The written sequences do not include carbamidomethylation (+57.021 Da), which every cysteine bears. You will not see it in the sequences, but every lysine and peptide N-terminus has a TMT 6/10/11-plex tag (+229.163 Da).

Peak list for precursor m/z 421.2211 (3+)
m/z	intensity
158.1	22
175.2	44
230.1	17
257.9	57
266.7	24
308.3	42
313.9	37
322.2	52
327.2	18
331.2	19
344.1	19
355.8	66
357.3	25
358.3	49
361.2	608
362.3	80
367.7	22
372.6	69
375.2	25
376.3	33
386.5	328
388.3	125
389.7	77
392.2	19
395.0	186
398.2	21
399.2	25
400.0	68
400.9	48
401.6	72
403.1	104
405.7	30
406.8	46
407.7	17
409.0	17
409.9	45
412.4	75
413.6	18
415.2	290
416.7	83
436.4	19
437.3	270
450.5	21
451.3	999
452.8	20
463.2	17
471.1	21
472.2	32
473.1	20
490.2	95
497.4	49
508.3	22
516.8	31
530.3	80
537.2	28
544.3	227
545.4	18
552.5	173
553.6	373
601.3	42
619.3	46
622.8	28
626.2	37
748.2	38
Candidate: QREEEWR
Est. probability: 0.99
Elemental formula: C51[13C]4H85N16[15N]O17
Precursor mass error: +0.1 ppm
Backbone bonds with an ion: 6 of 6
Order taken from the database: none
Assignments: y(1) at 175.2 | y(2) at 361.2 | y(3) at 490.2 | y(4) at 619.3 | y(5) at 748.2 | y(6)++ at 452.8 | b(1) at 358.3 | b(4)++ at 386.5 | b(5)++ at 451.3 | b(6)++ at 544.3 | parent-H2O+++ at 415.2 | y(2) isotope at 362.3

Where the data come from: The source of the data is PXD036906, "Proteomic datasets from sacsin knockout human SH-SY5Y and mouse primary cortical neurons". The sample was obtained from Mus musculus. Proteins were digested with trypsin. MS/MS fragmentation: CID. MS2 resolution: low (0.5 m/z tolerance).